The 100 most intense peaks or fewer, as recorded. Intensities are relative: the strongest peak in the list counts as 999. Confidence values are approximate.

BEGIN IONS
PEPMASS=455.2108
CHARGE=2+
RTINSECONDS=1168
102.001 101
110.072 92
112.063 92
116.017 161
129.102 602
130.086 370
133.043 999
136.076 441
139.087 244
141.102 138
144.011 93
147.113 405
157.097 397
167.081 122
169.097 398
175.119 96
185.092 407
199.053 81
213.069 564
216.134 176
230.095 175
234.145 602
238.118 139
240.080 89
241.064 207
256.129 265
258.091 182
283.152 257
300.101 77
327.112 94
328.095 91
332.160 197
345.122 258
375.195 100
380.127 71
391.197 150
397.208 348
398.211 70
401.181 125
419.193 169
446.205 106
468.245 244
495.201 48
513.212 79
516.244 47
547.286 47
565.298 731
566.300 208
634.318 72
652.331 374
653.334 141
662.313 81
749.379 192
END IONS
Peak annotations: 147.113: y1, 234.145: y2, 397.208: y3, 468.245: y4, 565.298: y5, 283.152: y5^2, 652.331: y6, 749.379: y7, 375.195: y7^2, 258.091: b2, 345.122: b3, 513.212: b5, 129.102: y1-H2O, 130.086: y1-NH3, 216.134: y2-H2O, 547.286: y5-H2O, 634.318: y6-H2O, 240.080: b2-H2O, 327.112: b3-H2O, 495.201: b5-H2O, 133.043: a1, 230.095: a2, 446.205: precursor-H2O^2, 141.102: internal-PA-CO, 157.097: internal-PS-CO, 167.081: internal-PS-H2O, 169.097: internal-PA, 185.092: internal-PS, 238.118: internal-SPA-H2O, 256.129: internal-SPA, 332.160: internal-PAY, 419.193: internal-SPAY, 516.244: internal-PSPAY, 136.076: Imm-Y, 398.211: y3 M+1, 566.300: y5 M+1, 653.334: y6 M+1
Hits: {"C(cam)PSPAYSK": "secure, 99%"}
Precursor error: +0.9 ppm; Share of listed intensity explained: 81%; Order not shown by the fragments: none

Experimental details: Origin (species): Synechococcus elongatus PCC 7942 = FACHB-805. Recorded for this sample: strain: PCC 7942; material: isolated thylakoid membranes; genotype: wild type; medium: BG11; treatment: growth light (40 µmol photons m-2 s-1); time: 14 days. enzyme=trypsin. Data acquired on Q Exactive.